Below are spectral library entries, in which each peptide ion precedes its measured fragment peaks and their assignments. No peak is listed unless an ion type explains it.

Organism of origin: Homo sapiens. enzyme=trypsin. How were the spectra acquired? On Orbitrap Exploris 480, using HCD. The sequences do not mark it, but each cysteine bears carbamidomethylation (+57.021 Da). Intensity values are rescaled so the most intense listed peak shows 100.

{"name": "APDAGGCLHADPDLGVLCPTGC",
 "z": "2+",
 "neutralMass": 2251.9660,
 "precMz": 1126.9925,
 "mz": [133.043, 171.113, 179.049, 199.108, 236.069, 256.130, 337.117, 359.140, 416.164, 434.171, 576.193, 594.198, 724.321, 742.310, 773.855, 830.387, 879.380, 922.427, 950.421, 1065.437, 1277.525, 1390.610, 1447.629, 1546.695, 1631.795, 1659.783, 1819.827],
 "height": [4, 7, 8, 14, 16, 6, 14, 10, 12, 100, 4, 35, 11, 5, 8, 5, 12, 5, 12, 43, 12, 9, 10, 18, 6, 20, 14],
 "assignment": ["imm(C(cam))", "int. LG", "y1", "int. PT", "y2", "a3", "y3", "int. CPT", "y4-H2O", "y4", "y5-H2O", "y5", "b15 2+", "b8", "b16 2+", "b17 2+", "b9", "a10", "b10", "b11", "b13", "b14", "b15", "b16", "a17", "b17", "b18"]}
Match confidence: confident

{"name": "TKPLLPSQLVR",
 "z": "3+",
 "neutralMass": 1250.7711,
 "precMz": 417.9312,
 "mz": [175.119, 183.149, 211.144, 216.097, 230.151, 274.188, 313.151, 324.230, 350.211, 387.272, 440.284, 498.301, 515.329, 553.364, 602.361, 681.403, 682.394, 699.413],
 "height": [60, 55, 93, 10, 21, 23, 11, 40, 49, 23, 15, 19, 35, 12, 77, 39, 15, 100],
 "assignment": ["y1", "int. PL-CO", "int. PL", "int. SQ", "b2", "y2", "int. PSQ", "int. PLL", "y6 2+", "y3", "b4", "y4-NH3", "y4", "b5", "y5", "y6-H2O", "y6-NH3", "y6"]}
Match confidence: confident

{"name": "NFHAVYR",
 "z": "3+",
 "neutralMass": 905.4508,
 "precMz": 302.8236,
 "mz": [110.071, 120.081, 136.076, 158.092, 169.597, 175.119, 321.155, 323.178, 338.182, 437.250, 508.282],
 "height": [19, 14, 22, 8, 6, 28, 13, 20, 100, 15, 26],
 "assignment": ["imm(H)", "imm(F)", "imm(Y)", "y1-NH3", "y2 2+", "y1", "y2-NH3", "y5 2+", "y2", "y3", "y4"]}
Match confidence: confident

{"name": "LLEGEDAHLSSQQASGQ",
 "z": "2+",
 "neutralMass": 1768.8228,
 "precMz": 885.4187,
 "mz": [130.050, 147.076, 187.072, 199.180, 204.098, 227.176, 243.132, 291.130, 344.157, 356.220, 362.167, 865.410, 978.492, 1065.518, 1152.538, 1280.630, 1408.660, 1479.706],
 "height": [36, 100, 25, 76, 63, 49, 9, 38, 17, 9, 16, 21, 15, 14, 13, 13, 15, 13],
 "assignment": ["y1-NH3", "y1", "y2-NH3", "a2", "y2", "b2", "int. LE", "y3", "y4-H2O", "b3", "y4", "b8", "b9", "b10", "b11", "b12", "b13", "b14"]}
Match confidence: confident

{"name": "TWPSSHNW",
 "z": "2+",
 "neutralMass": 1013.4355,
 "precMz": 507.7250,
 "mz": [110.071, 159.092, 187.087, 225.098, 260.139, 288.135, 319.137, 364.164, 409.183, 456.197, 523.227, 543.229, 630.264, 709.310, 727.311],
 "height": [29, 28, 29, 13, 100, 34, 9, 15, 18, 16, 19, 9, 12, 8, 68],
 "assignment": ["imm(H)", "imm(W)", "y1-H2O", "int. SH", "a2", "b2", "y2", "y6 2+", "int. PSSH", "y3", "int. PSSHN", "y4", "y5", "y6-H2O", "y6"]}
Match confidence: confident